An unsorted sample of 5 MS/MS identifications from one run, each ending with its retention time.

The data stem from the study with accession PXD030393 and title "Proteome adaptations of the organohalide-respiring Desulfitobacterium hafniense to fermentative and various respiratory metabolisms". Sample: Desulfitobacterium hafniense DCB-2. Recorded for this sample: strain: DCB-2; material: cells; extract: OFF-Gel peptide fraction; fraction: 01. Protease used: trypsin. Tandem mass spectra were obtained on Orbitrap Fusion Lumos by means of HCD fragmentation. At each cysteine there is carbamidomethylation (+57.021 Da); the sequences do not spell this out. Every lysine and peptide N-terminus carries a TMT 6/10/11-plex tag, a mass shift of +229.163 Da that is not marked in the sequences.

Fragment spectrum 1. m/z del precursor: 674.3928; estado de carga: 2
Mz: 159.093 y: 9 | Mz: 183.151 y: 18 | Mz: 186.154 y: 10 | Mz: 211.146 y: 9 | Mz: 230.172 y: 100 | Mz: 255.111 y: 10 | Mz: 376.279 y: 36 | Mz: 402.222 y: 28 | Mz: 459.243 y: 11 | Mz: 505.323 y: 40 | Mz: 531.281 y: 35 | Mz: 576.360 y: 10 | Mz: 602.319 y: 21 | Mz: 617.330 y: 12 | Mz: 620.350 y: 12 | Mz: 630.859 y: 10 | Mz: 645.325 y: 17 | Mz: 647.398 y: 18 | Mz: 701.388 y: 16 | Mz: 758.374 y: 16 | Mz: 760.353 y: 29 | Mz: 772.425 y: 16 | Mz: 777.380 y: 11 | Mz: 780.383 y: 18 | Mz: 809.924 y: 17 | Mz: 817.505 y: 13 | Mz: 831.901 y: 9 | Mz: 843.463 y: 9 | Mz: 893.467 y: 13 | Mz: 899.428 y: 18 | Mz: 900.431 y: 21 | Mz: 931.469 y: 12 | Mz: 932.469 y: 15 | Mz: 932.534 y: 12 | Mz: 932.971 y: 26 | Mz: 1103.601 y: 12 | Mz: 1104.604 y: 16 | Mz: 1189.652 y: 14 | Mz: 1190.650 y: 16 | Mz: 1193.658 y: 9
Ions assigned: y1 +K 376.279, y2 +E 505.323, y3 +A 576.360, y4 +A 647.398, y6 +AV 817.505, y7 +D 932.534, b2 +WD 531.281, b3 +A 602.319, b4 +V 701.388, b5 +A 772.425, b6 +A 843.463, Imm-W 159.093, whole tag 230.172
Top hit: WDAVAAEK
Confidence in the match: near certain, 99%
Other possibilities: none in contention
Likely co-fragmented peptide: GDGWDRPILCDEK/3 at m/z 673.69, with b2 402.222, b3 459.243, y3 620.350, b4 645.325, b5 760.353, y4 780.383, y5 893.467, y7 1103.601
RT (min): 81.0

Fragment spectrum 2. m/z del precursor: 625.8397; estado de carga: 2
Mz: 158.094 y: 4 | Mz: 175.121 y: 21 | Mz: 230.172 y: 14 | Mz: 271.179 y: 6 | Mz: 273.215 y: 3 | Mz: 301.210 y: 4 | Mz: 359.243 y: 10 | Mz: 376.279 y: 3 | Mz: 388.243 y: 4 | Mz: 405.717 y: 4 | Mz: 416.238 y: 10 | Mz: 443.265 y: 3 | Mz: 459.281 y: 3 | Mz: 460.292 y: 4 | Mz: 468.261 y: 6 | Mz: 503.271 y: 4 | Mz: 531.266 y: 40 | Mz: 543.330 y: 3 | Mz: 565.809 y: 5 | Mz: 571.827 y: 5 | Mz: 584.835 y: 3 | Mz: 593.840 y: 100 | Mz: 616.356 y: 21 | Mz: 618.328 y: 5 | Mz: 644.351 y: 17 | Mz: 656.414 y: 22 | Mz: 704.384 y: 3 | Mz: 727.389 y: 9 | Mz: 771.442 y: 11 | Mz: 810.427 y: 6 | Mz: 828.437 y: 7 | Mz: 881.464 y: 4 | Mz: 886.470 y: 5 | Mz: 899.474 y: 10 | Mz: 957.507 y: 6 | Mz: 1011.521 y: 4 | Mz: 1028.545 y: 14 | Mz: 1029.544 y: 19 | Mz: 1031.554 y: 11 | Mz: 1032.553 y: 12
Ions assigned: y1 +R 175.121, y3 +AI 359.243, y4 +T 460.292, b1 +A 301.210, b2 +D 416.238, b3 +D 531.266, b4 +I 644.351, y1-NH3 158.094, y2-NH3 271.179, y4-NH3 443.265, y5-CH4SO 543.330, y6-CH4SO 656.414, y7-CH4SO 771.442, y8-CH4SO 886.470, b5-CH4SO 727.389, b6-CH4SO 828.437, b7-CH4SO 899.474, a1 273.215, a2 388.243, a3 503.271, a4 616.356, prec-CH4SO++ 593.840, whole tag 230.172
Top hit: ADDIM[Oxidation]TAIR
Confidence in the match: near certain, 99%
Other possibilities: none in contention
RT (min): 68.9

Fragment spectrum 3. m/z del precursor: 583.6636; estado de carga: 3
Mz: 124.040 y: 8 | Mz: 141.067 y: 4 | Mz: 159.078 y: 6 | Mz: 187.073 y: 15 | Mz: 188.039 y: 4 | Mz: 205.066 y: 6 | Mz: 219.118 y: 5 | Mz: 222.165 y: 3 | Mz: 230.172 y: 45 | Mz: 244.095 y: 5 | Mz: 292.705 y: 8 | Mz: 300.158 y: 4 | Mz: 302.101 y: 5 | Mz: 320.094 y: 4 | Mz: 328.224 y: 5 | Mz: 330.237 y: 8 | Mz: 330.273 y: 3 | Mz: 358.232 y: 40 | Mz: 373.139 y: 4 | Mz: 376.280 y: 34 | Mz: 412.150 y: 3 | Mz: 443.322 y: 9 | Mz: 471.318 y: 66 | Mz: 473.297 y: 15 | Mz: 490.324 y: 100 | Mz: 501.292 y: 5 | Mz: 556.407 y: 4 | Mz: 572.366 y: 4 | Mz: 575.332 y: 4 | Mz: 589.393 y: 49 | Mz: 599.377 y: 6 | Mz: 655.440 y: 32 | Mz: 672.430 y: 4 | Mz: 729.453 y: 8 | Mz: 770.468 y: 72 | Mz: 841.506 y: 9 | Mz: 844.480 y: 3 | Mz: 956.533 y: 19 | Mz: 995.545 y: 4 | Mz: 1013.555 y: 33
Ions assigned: y1 +K 376.280, y2 +N 490.324, y3 +V 589.393, b1 +Q 358.232, b2 +I 471.318, b4 +LA 655.440, b5 +D 770.468, b6 +A 841.506, b7 +D 956.533, b8 +G 1013.555, y2-NH3 473.297, y3-NH3 572.366, y4-CH4SO 672.430, y5-CH4SO 729.453, y6-CH4SO 844.480, b8-H2O 995.545, a1 330.237, a2 443.322, a3 556.407, int AD-CO 159.078, int AD 187.073, int GM[Oxidation] 205.066, int ADG 244.095, int LAD 300.158, int DAD 302.101, int DGM[Oxidation] 320.094, int ADAD 373.139, whole tag 230.172
Top hit: QILADADGM[Oxidation]VNK
Confidence in the match: near certain, 99%
Other possibilities: none in contention
RT (min): 78.3

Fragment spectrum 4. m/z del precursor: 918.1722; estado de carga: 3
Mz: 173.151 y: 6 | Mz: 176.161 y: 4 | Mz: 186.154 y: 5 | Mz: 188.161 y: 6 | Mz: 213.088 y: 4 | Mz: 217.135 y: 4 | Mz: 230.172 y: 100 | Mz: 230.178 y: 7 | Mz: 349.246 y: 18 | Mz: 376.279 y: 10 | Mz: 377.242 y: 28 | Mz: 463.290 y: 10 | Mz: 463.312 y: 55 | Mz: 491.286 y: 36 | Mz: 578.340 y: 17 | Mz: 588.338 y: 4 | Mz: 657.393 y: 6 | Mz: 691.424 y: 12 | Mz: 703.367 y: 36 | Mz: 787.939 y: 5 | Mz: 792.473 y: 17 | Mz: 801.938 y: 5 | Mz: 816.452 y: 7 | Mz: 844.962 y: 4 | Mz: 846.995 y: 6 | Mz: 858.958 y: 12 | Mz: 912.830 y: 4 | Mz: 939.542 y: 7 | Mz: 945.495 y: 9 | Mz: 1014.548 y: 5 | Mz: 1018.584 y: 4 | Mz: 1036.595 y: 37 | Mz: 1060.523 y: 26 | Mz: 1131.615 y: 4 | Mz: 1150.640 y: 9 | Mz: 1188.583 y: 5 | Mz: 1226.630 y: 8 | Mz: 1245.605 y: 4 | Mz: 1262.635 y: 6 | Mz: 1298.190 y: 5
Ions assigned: y1 +K 376.279, y2 +S 463.312, y3 +D 578.340, y4 +L 691.424, y5 +T 792.473, y6 +F 939.542, y7 +P 1036.595, y8 +N 1150.640, y11++ +QGK 846.995, y16++ 1131.615, b1 +F 377.242, b2 +N 491.286, b3 +P 588.338, b4 +D 703.367, b5 +L 816.452, b6 +E 945.495, b7 +D 1060.523, b8 +Q 1188.583, b9 +G 1245.605, b10++ +K 801.938, b11++ +N 858.958, y7-H2O 1018.584, a1 349.246, a2 463.290, int PD 213.088, int QGKN 657.393, whole tag 230.172
Top hit: FNPDLEDQGKNPFTLDSK
Confidence in the match: near certain, 99%
Other possibilities: none in contention
RT (min): 96.9

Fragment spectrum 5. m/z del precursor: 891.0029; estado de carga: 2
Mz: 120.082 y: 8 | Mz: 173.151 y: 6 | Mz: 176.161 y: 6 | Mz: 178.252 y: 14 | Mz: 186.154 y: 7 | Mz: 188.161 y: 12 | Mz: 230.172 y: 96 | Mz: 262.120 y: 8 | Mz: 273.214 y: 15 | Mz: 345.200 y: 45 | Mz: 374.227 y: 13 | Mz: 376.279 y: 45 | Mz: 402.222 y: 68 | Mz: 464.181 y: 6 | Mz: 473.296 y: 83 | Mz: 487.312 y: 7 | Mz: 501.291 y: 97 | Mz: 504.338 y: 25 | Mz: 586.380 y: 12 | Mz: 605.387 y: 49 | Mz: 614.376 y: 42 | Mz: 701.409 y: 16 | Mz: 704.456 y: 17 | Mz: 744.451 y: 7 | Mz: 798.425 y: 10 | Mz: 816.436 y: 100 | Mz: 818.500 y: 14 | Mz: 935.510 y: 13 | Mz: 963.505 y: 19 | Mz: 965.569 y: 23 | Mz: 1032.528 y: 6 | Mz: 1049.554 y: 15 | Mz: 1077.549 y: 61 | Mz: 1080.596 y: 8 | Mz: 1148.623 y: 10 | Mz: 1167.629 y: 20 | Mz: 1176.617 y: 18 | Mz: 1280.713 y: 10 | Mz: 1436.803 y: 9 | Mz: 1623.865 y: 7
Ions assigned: y1 +K 376.279, y2 +Q 504.338, y3 +T 605.387, y4 +V 704.456, y5 +N 818.500, y6 +F 965.569, y7 +D 1080.596, y8 +S 1167.629, y9 +I 1280.713, y11 +GV 1436.803, b1 +D 345.200, b2 +G 402.222, b3 +V 501.291, b4 +I 614.376, b5 +S 701.409, b6 +D 816.436, b7 +F 963.505, b8 +N 1077.549, b9 +V 1176.617, y2-NH3 487.312, b6-H2O 798.425, a2 374.227, a3 473.296, a4 586.380, a7 935.510, a8 1049.554, a9 1148.623, int FN 262.120, int SDFN 464.181, Imm-F 120.082, whole tag 230.172
Top hit: DGVISDFNVTQK
Confidence in the match: near certain, 99%
Other possibilities: none in contention
RT (min): 89.9